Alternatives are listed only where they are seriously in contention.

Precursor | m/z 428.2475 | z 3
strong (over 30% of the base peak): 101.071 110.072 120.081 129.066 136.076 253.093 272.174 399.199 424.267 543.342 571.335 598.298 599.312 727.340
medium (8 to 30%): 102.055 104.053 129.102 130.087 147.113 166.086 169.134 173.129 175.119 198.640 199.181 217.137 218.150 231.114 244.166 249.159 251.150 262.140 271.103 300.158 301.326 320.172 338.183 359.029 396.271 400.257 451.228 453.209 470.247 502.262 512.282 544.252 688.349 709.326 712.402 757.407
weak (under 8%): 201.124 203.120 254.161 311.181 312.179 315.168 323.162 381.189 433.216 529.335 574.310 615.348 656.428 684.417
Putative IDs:
1. PRGLFISIHDK (0.99)
Modified residues: none; Calculated mass: 1281.7194 Da; Mass error: +1.0 ppm; Explained intensity: 47%; Backbone bonds with an ion: 9 of 10; Source protein: NADP-dependent malic enzyme (Me1, P06801); Location: 120-130; Order taken from the database: P1-R2
Matched peaks:
ion	m/z
immonium H	110.07
immonium F	120.08
y1-H2O	129.10
y1-NH3	130.09
y1	147.11
b2	254.16
y2	262.14
y5++	300.16
b3	311.18
int. SIH-H2O	320.17
int. SIH	338.18
y3-H2O	381.19
a4	396.27
y3	399.20
b4	424.27
int. SIHD	453.21
y4	512.28
a5	543.34
b5	571.34
y5	599.31
a6	656.43
b6	684.42
y6	712.40

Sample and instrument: This one is from Mus musculus. Conditions of this sample: strain: C57BL/10J; extract: SDS lysate, MED FASP LysC and trypsin digest. Enzymatic digestion was performed using trypsin. Instrument and fragmentation method: Q Exactive HF, HCD.